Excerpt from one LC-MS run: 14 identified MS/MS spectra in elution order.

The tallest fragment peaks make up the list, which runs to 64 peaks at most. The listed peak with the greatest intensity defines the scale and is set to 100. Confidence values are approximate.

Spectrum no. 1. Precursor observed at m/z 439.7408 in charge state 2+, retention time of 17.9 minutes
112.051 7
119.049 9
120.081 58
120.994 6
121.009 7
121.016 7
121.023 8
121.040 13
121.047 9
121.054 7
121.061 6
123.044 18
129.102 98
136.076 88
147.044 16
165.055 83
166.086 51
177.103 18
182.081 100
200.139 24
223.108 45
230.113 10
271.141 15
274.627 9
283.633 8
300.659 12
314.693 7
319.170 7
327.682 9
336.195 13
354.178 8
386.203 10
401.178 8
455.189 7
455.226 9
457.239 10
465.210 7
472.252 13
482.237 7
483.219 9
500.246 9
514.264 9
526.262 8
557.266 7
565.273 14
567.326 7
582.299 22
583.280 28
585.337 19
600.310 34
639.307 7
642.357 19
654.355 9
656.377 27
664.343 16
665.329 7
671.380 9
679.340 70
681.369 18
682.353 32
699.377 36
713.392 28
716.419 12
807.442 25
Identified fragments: y1 +F at 166.086, y2 +G at 223.108, y7 at 679.340, y8 +K at 807.442, b2 +AK at 200.139, b6 at 585.337, b7 +A at 656.377, b8 +G at 713.392, b6-H2O at 567.326, KEGA internal at 386.203, immonium F at 120.081
Shortlist:
1. AKKEGAAGF (secure)
Chemical formula: C39H63N11O12 | Source protein: Intermembrane lipid transfer protein VPS13C (VPS13C, Q709C8) | Residues whose order the peaks leave open: K3-A6

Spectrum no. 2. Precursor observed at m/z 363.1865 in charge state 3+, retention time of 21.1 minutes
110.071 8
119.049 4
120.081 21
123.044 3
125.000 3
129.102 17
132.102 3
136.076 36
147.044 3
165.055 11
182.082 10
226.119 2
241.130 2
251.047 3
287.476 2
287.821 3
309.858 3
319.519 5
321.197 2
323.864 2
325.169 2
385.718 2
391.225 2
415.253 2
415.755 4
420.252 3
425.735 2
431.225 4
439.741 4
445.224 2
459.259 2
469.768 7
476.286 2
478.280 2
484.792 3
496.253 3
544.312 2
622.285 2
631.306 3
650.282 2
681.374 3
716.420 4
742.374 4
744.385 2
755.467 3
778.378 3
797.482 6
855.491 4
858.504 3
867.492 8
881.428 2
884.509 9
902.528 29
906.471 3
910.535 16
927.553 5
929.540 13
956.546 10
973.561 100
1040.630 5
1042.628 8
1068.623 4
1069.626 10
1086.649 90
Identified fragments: y1 +Y at 182.082, b2++ +KK at 129.102, b4 +SD at 459.259, b8 at 906.471, b7-NH3 at 742.374, b8-NH3++ at 445.224, immonium F at 120.081, immonium Y at 136.076
Shortlist:
1. KKSDKGDFY (probable)
Chemical formula: C49H74N12O16 | Source protein: Exocyst complex component 1 (EXOC1, Q9NV70) | Residues whose order the peaks leave open: S3-D4, K5-F8

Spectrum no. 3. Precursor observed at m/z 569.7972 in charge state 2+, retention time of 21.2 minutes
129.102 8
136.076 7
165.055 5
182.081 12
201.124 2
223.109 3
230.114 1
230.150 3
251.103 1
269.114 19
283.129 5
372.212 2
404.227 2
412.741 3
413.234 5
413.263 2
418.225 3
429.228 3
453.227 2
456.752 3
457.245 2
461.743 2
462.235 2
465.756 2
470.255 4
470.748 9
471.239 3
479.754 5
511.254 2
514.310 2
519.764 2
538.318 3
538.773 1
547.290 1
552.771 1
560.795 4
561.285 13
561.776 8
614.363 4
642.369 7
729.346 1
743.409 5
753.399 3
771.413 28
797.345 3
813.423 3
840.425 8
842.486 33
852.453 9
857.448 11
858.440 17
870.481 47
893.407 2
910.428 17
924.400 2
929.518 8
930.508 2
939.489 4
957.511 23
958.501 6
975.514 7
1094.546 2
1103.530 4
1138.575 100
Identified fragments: y1 +Y at 182.081, y2 +S at 269.114, b3 +RKQ at 413.263, b4 +T at 514.310, b5 +Q at 642.369, b6 +E at 771.413, b7 +V at 870.481, b8 +S at 957.511, y2-H2O at 251.103, b6-H2O at 753.399, b8-H2O++ at 470.255, b8-NH3++ at 470.748, a7 at 842.486, a8 at 929.518, precursor-H2O++ at 560.795, precursor-NH3++ at 561.285, immonium Y at 136.076
Shortlist:
1. RKQTQEVSY (secure)
Chemical formula: C48H79N15O17 | Source protein: Kinesin-like protein KIF14 (KIF14, Q15058) | Residues whose order the peaks leave open: R1-Q3

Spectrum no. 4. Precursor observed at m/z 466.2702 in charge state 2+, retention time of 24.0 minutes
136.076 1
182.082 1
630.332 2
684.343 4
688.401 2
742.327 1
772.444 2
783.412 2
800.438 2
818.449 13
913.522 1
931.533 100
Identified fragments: y6 at 688.401, b5 at 630.332, b7 +AV at 800.438, b6-NH3 at 684.343, b7-NH3 at 783.412, a7 at 772.444, precursor at 931.533
Shortlist:
1. SRTERAVL (probable)
Chemical formula: C38H70N14O13 | Source protein: Pumilio homolog 1 (PUM1, Q14671) | Residues whose order the peaks leave open: S1-R2, T3-R5, A6-V7

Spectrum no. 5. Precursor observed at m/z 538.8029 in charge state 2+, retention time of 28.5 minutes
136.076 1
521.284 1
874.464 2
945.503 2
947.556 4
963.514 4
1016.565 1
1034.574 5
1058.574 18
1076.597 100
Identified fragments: y7 at 947.556, b6 at 874.464, b7 +A at 945.503, precursor at 1076.597
Shortlist:
1. ERFERRAL (probable)
Chemical formula: C46H77N17O13 | Source protein: Protein phosphatase 1 regulatory subunit 12C (PPP1R12C, Q9BZL4) | Residues whose order the peaks leave open: R2-R6

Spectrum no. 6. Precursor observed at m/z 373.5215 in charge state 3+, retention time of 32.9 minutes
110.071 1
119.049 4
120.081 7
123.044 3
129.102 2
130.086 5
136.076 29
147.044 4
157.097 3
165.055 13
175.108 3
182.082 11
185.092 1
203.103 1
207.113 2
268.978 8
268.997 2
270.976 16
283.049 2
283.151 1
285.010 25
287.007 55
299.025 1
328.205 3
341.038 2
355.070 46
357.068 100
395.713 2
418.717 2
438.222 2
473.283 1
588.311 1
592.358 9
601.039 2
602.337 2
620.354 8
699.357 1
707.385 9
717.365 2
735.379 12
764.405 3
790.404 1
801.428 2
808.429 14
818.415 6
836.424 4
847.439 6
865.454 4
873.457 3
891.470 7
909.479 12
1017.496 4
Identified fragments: y1 +Y at 182.082, y6 at 801.428, y8 +TD at 1017.496, b2 +TT at 203.103, b5 +DKR at 602.337, b7 +TS at 790.404, b7++ at 395.713, b2-H2O at 185.092, a2 at 175.108, immonium F at 120.081, immonium Y at 136.076
Shortlist:
1. TTDKRTSFY (probable)
Chemical formula: C49H75N13O17 | Source protein: Ras association domain-containing protein 5 (RASSF5, Q8WWW0) | Residues whose order the peaks leave open: K4-R5, T6-S7

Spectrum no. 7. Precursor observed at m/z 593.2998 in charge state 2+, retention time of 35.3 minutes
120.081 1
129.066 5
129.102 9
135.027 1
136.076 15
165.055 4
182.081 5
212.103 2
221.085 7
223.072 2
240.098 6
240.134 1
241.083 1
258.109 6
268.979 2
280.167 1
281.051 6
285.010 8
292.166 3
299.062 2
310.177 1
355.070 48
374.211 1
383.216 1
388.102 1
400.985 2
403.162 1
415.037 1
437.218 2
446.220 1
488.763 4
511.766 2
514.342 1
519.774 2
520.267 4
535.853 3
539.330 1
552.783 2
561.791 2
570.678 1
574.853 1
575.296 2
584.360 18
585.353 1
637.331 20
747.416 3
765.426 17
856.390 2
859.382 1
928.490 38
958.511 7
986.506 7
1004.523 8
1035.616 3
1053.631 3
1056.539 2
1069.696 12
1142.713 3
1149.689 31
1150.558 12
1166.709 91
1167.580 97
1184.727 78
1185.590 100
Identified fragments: y1 +Y at 182.081, y5 at 637.331, y6 +K at 765.426, y6++ at 383.216, y7 +Y at 928.490, y8 +Q at 1056.539, b2 +EQ at 258.109, b7++ at 446.220, b8 +L at 1004.523, y6-H2O at 747.416, y6-H2O++ at 374.211, y8-H2O++ at 519.774, y8-NH3++ at 520.267, b2-H2O at 240.098, b2-NH3 at 241.083, b3-H2O at 403.162, b7-H2O++ at 437.218, b8-H2O at 986.506, precursor at 1185.590, immonium Y at 136.076
Shortlist:
1. EQYKGRELY (secure)
Chemical formula: C53H80N14O17 | Source protein: Unconventional myosin-Id (MYO1D, O94832) | Residues whose order the peaks leave open: G5-E7

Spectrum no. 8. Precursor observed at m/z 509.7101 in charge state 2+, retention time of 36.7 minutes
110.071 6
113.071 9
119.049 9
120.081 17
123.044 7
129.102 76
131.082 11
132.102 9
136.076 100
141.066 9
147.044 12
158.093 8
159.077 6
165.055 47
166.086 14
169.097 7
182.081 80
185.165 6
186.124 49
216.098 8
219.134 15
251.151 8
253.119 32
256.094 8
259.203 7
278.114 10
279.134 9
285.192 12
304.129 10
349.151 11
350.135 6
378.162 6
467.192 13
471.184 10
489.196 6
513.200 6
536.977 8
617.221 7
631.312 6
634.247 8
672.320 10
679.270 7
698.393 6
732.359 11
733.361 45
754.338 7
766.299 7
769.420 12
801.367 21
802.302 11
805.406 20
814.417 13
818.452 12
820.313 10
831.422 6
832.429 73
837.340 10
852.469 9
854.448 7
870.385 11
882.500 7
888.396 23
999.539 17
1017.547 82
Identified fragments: y1 +Y at 182.081, y2 +A at 253.119, b2 +GT at 159.077, b5 +DSQ at 489.196, b7 +YN at 766.299, b8 +A at 837.340, y3-H2O at 349.151, y3-NH3 at 350.135, y4-NH3 at 513.200, b2-H2O at 141.066, b3-H2O at 256.094, b5-H2O at 471.184, b6-H2O at 634.247, b8-NH3 at 820.313, a2 at 131.082, immonium Y at 136.076
Shortlist:
1. GTDSQYNAY (secure)
Chemical formula: C43H59N11O18 | Source protein: Methylsterol monooxygenase 1 (MSMO1, Q15800) | Residues whose order the peaks leave open: G1-T2, D3-Q5, Y6-N7
Looks chimeric with: GKVTKSYSF, 2+, precursor 508.77. Ions: y1 at 166.086, b2 at 186.124, b3 at 285.192, y5 at 631.312, y6 at 732.359, y7 at 831.422

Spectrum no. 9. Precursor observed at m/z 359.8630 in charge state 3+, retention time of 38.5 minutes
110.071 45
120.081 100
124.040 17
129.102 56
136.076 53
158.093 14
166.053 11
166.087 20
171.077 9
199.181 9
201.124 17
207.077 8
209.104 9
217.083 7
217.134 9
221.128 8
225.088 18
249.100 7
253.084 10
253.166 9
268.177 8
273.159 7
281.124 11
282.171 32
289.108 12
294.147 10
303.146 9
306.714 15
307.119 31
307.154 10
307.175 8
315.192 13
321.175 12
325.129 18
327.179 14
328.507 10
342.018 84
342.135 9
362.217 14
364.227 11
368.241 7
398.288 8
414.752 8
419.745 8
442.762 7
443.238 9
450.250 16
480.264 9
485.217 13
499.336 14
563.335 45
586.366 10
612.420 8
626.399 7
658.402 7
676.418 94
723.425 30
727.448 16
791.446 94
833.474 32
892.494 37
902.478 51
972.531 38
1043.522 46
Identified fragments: y1 +M[+15.9949] at 166.053, y2 +K at 294.147, y3 +R at 450.250, y4 +L at 563.335, y4++ at 282.171, y5 +L at 676.418, y6 +D at 791.446, y7 +T at 892.494, y4-CH4SO at 499.336, y5-CH4SO at 612.420, y6-CH4SO at 727.448, a2 at 158.093, LRK internal at 398.288
Shortlist:
1. NATDLLRKM[+15.9949] (secure)
Chemical formula: C44H80N14O15S | Source protein: RNA-binding protein 45 (RBM45, Q8IUH3) | Residues whose order the peaks leave open: N1-A2

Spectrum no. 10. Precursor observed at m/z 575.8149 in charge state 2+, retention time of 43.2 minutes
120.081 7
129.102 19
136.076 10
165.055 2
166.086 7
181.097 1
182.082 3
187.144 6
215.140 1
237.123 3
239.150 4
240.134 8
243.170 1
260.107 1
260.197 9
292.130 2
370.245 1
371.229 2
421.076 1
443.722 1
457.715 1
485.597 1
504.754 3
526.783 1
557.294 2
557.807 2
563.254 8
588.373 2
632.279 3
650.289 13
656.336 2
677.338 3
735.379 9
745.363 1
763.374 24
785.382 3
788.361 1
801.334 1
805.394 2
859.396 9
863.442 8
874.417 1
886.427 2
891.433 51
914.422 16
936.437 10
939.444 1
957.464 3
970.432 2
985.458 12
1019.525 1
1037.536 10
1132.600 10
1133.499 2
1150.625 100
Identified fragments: y2 +KL at 260.197, y5 +SIQ at 588.373, b4 at 563.254, b5 +S at 650.289, b6 +I at 763.374, b7 +Q at 891.433, b8 +K at 1019.525, y2-NH3 at 243.170, y3-H2O at 370.245, y3-NH3 at 371.229, b5-H2O at 632.279, b6-H2O at 745.363, a6 at 735.379, a7 at 863.442, precursor at 1150.625, immonium Y at 136.076
Shortlist:
1. RQYDSIQKL (secure)
Chemical formula: C50H83N15O16 | Source protein: Cystic fibrosis transmembrane conductance regulator (CFTR, P13569) | Residues whose order the peaks leave open: R1-D4

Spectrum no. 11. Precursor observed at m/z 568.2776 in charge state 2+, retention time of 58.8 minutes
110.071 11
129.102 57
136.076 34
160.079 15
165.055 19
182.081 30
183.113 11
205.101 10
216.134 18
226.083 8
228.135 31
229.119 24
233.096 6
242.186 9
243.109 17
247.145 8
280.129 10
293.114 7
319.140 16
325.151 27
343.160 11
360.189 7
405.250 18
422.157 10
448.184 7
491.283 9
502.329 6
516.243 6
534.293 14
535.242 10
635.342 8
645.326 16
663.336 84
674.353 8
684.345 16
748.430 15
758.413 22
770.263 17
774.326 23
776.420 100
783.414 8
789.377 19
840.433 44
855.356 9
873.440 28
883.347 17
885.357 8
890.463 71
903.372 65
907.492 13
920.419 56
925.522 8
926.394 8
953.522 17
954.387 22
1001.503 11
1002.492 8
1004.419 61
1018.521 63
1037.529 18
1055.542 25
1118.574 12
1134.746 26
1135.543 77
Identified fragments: y1 +Y at 182.081, y2 +H at 319.140, y3 +E at 448.184, y5 +LI at 674.353, y6 +D at 789.377, y7 +M at 920.419, b2 +SK at 216.134, y8-NH3++ at 516.243, precursor at 1135.543, immonium H at 110.071, immonium Y at 136.076
Shortlist:
1. SKMDLIEHY (probable)
Chemical formula: C50H78N12O16S | Source protein: GPN-loop GTPase 2 (GPN2, Q9H9Y4) | Residues whose order the peaks leave open: S1-K2
Looks chimeric with: KLYEEINQV, 2+, precursor 568.30. Ions: b2 at 242.186, y3 at 360.189, b3 at 405.250, b4 at 534.293, b5 at 663.336, b6 at 776.420, b7 at 890.463, b8 at 1018.521

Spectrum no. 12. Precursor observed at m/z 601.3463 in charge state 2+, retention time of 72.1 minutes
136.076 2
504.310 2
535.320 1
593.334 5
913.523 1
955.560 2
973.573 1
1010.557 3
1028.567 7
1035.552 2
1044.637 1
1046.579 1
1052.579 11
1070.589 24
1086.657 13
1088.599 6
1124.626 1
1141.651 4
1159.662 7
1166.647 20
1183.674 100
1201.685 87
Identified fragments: y8 at 1086.657, b8 at 1070.589, y7-NH3 at 913.523, y8-NH3++ at 535.320, b8-H2O at 1052.579, precursor at 1201.685
Shortlist:
1. DRIERMLRL (probable)
Chemical formula: C50H92N18O14S | Source protein: Endoplasmin (HSP90B1, P14625) | Residues whose order the peaks leave open: R2-R8

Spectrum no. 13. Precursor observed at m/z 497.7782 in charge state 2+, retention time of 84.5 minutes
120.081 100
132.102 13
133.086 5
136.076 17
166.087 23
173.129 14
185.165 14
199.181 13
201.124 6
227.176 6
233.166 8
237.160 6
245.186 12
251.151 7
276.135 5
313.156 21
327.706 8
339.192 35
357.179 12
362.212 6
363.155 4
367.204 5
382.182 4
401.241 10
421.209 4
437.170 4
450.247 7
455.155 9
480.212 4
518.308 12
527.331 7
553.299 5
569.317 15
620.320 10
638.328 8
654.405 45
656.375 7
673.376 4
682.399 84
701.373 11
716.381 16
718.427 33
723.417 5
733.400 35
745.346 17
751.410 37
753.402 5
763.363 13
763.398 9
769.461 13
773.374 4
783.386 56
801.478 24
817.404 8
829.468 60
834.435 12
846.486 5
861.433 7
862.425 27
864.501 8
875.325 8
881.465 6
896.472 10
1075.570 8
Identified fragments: y1 +F at 166.087, y2 +F at 313.156, y7 at 753.402, y8 +Q at 881.465, b6 at 569.317, b7 +I at 682.399, b8 +F at 829.468, a7 at 654.405, a8 at 801.478, immonium F at 120.081
Shortlist:
1. IQRGGGIFF (secure)
Chemical formula: C47H71N13O11 | Source protein: Cytochrome P450 2W1 (CYP2W1, Q8TAV3) | Residues whose order the peaks leave open: R3-G6

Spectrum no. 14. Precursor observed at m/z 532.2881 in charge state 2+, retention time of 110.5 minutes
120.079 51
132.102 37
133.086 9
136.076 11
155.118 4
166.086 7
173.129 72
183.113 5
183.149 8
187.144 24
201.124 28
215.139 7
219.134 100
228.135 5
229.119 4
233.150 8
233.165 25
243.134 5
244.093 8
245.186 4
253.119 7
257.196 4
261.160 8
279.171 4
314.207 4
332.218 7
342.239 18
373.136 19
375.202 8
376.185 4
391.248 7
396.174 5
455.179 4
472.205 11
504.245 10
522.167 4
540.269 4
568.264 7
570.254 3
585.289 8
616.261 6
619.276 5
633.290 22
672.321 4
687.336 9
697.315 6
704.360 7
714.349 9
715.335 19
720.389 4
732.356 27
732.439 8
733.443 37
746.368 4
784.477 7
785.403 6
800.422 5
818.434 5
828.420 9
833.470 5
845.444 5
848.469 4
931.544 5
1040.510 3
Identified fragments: y1 +L at 132.102, y2 +S at 219.134, y3 +L at 332.218, b2 +FL at 261.160, b3 +N at 375.202, b4 +E at 504.245, b5 +E at 633.290, b6 +V at 732.356, b7 +L at 845.444, y2-H2O at 201.124, y3-H2O at 314.207, y7-H2O at 785.403, b5-NH3 at 616.261, b6-H2O at 714.349, b6-NH3 at 715.335, b7-NH3 at 828.420, a2 at 233.165, a6 at 704.360, LN internal at 228.135, EV internal at 229.119, NE internal at 244.093, NEE internal at 373.136, NEEV internal at 472.205, immonium F at 120.079
Shortlist:
1. FLNEEVLSL (secure)
Chemical formula: C49H78N10O16 | Source protein: Protein FAM199X (FAM199X, Q6PEV8) | Residues whose order the peaks leave open: F1-L2

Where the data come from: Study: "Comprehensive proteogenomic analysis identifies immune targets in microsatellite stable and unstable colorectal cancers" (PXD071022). Organism(s): Homo sapiens. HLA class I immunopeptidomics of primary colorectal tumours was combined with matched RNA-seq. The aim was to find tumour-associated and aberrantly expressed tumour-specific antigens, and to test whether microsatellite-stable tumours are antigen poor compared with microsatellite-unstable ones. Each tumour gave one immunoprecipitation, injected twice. Experimental condition: material: primary tumor tissue (colon); clinical group: colorectal adenocarcinoma; extract: HLA class I peptides (W6/32 immunoprecipitation). Digestion enzyme: none used. The spectra were recorded on Orbitrap Ascend.